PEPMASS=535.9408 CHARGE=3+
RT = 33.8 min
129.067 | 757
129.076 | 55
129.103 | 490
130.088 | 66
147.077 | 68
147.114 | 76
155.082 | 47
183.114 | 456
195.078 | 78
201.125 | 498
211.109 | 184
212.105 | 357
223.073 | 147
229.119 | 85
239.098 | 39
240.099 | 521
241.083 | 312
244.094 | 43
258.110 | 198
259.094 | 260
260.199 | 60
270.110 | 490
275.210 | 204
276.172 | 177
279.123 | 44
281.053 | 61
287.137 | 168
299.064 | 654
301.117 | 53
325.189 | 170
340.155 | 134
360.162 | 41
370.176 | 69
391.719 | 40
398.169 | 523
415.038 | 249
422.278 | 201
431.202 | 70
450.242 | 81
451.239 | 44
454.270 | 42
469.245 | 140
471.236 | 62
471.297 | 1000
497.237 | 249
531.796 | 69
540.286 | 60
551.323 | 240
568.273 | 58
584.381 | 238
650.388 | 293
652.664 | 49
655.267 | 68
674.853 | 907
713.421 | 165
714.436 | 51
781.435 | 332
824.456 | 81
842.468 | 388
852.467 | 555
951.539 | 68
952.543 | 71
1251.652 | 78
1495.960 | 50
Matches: {"EQPGDQVAMVEFKK": "secure, 99%"}
Mods: none
Elemental formula: C70H112N18O23S
Calculated mass: 1604.7868 Da
Precursor error: +8.5 ppm
Protein: Ankyrin repeat domain-containing protein 55 (ANKRD55, Q3KP44)
Position in protein: 395-408
Protein's organism: Homo sapiens
Stretches of unproven order: E1-Q2, G4-Q6
Peak identities: y1-H2O (129.103), y1-NH3 (130.088), y1 (147.114), b2-H2O (240.099), b2-NH3 (241.083), b2 (258.110), internal-PGD (270.110), y2 (275.210), internal-GDQ (301.117), internal-MVE (360.162), internal-QPGD (398.169), y3 (422.278), internal-AMVE (431.202), internal-PGDQV (497.237), y9-NH3++ (531.796), y4 (551.323), internal-PGDQVA (568.273), y5 (650.388), b6 (655.267), y12++ (674.853), y6 (781.435), y7 (852.467), y8 (951.539), y8 M+1 (952.543), y11 (1251.652)

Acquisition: The sample was obtained from Homo sapiens. Tandem mass spectra were obtained by HCD.